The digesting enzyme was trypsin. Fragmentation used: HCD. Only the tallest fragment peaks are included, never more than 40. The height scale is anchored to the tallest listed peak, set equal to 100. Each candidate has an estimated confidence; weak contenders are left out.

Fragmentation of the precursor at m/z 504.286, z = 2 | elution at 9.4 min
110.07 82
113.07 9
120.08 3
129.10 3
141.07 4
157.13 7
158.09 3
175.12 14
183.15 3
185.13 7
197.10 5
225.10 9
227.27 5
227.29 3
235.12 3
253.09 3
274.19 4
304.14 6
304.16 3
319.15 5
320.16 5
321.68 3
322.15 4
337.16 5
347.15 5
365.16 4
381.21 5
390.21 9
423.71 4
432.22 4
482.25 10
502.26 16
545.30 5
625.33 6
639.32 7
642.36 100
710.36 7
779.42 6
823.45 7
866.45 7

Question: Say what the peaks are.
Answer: [(175.12, "y1"), (304.16, "y2"), (502.26, "y4"), (639.32, "y5"), (320.16, "y5^2+"), (710.36, "y6"), (823.45, "y7"), (185.13, "b2"), (158.09, "y1-NH3"), (157.13, "a2"), (110.07, "H immonium")]

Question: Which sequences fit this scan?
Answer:
1. ALLAHPTER (prob. 99%)

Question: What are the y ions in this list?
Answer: y1, y2, y4, y5, y6 and y7.

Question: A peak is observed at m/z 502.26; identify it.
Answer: m/z 502.26 is identified as y4, representing the last 4 residues (PTER), charge 1+.

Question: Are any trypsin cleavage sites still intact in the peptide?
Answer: Count: 0.